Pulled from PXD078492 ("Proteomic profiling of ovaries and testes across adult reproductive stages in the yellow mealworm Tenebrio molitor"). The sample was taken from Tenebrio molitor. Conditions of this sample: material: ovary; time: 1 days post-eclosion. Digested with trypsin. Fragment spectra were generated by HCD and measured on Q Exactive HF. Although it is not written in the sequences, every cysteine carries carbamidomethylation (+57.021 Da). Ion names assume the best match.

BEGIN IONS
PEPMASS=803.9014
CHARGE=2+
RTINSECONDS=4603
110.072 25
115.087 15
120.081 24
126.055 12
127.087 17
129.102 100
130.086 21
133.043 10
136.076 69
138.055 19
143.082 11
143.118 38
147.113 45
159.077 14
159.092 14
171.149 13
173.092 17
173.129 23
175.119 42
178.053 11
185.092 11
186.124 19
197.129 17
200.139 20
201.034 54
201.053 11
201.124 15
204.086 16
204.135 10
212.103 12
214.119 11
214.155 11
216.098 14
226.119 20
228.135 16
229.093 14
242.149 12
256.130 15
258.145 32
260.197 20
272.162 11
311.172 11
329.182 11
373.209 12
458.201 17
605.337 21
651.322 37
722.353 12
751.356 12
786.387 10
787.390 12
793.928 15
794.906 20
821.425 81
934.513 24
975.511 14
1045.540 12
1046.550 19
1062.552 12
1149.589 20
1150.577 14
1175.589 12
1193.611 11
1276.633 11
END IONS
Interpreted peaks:
175.119	y1
651.322	y5
821.425	y7
934.513	y8
1149.589	y10
143.082	b1
458.201	b4
786.387	b7
1045.540	y9-NH3
115.087	a1
794.906	precursor-H2O 2+
228.135	int. GLG
311.172	int. SQI-H2O
329.182	int. SQI
136.076	imm. Y
Proposed sequence: [+43.0058]-VNNSSQIGLGYQQR
Match confidence: 70%
Observed mass: 1605.788 Da